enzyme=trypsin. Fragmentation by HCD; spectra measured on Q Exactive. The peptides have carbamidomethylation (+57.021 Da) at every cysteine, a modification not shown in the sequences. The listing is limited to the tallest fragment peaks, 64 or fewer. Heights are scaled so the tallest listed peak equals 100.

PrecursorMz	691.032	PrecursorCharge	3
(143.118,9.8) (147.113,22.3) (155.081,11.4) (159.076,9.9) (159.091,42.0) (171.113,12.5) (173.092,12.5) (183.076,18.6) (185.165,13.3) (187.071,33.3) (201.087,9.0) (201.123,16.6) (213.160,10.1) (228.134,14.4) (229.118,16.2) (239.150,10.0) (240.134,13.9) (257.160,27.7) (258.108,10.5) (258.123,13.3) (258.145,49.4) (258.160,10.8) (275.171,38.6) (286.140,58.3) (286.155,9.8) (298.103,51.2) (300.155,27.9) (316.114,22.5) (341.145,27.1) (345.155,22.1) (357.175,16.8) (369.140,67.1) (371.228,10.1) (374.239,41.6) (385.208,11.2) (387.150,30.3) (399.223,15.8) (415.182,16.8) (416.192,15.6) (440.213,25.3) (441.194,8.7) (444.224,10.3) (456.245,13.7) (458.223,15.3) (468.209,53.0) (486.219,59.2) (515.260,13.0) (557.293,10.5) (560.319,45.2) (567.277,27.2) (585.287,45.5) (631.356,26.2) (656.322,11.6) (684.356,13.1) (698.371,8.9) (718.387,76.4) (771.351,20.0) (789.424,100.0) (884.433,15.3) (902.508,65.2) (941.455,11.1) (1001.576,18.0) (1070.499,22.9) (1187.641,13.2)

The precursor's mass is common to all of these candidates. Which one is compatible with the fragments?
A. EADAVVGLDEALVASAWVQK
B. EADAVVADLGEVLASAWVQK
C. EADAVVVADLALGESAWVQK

Best fit: B

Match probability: 99%
Peak assignments: 147.113 = y1; 275.171 = y2; 374.239 = y3; 560.319 = y4; 631.356 = y5; 718.387 = y6; 789.424 = y7; 902.508 = y8; 1001.576 = y9; 1187.641 = y11; 201.087 = b2; 316.114 = b3; 387.150 = b4; 486.219 = b5; 585.287 = b6; 656.322 = b7; 771.351 = b8; 884.433 = b9; 941.455 = b10; 1070.499 = b11; 257.160 = y2-H2O; 258.145 = y2-NH3; 183.076 = b2-H2O; 298.103 = b3-H2O; 369.140 = b4-H2O; 468.209 = b5-H2O; 567.277 = b6-H2O; 173.092 = a2; 458.223 = a5; 557.293 = a6; 143.118 = internal-AV-CO; 159.076 = internal-AS; 171.113 = internal-AV; 185.165 = internal-VL-CO; 187.071 = internal-AD; 201.123 = internal-DL-CO; 213.160 = internal-VL; 228.134 = internal-VQ; 229.118 = internal-DL; 258.108 = internal-ADA; 258.123 = internal-AW; 258.160 = internal-WV-CO; 286.140 = internal-DAV; 286.155 = internal-WV; 300.155 = internal-ADL; 345.155 = internal-SAW; 357.175 = internal-ADAV; 371.228 = internal-VLAS; 385.208 = internal-DAVV; 399.223 = internal-VADL; 415.182 = internal-DLGE; 416.192 = internal-ASAW; 444.224 = internal-SAWV; 159.091 = Imm-W